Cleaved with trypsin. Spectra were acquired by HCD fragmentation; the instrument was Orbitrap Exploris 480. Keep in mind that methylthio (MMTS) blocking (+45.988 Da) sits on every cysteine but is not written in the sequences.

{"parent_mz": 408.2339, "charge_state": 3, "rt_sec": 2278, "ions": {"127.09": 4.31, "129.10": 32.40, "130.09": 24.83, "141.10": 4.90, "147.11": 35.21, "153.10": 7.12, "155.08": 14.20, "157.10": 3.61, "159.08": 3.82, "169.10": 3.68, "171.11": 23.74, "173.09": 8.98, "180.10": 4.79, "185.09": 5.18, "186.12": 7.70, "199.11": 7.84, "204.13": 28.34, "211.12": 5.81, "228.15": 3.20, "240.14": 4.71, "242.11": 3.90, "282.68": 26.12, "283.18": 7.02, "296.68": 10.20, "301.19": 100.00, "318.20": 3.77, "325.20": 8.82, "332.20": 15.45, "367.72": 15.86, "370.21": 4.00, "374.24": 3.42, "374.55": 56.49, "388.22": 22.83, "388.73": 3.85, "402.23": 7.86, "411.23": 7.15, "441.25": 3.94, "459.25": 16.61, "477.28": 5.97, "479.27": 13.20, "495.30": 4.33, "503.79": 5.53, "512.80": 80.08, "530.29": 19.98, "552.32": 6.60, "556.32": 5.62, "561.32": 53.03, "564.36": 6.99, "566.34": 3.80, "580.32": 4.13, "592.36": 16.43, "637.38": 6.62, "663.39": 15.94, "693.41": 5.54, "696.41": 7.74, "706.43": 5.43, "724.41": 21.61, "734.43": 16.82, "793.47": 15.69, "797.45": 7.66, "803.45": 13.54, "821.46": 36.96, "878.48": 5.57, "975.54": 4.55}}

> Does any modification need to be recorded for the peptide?
No, nothing to report.

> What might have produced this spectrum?
TPARPGLAASPGK
Confidence: 0.99
Next best: none close

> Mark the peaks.
147.11 is y1 +K, 204.13 is y2 +G, 301.19 is y3 +P, 388.22 is y4 +S, 459.25 is y5 +A, 530.29 is y6 +A, 797.45 is y9 +PGL, 477.28 is y10^2 +R, 512.80 is y11^2 +A, 561.32 is y12^2 +P, 374.55 is y12^3, 199.11 is b2 +TP, 580.32 is b6, 693.41 is b7 +L, 129.10 is y1-H2O, 130.09 is y1-NH3, 186.12 is y2-H2O, 283.18 is y3-H2O, 370.21 is y4-H2O, 441.25 is y5-H2O, 503.79 is y11-H2O^2, 552.32 is y12-H2O^2, 171.11 is a2, 402.23 is p-H2O^3, 127.09 is internal PG-CO, 141.10 is internal PA-CO, 155.08 is internal PG, 157.10 is internal SP-CO, 159.08 is internal AS, 169.10 is internal PA, 185.09 is internal SP, 228.15 is internal AR, 242.11 is internal SPG, 325.20 is internal PAR, 479.27 is internal PARPG, 592.36 is internal PARPGL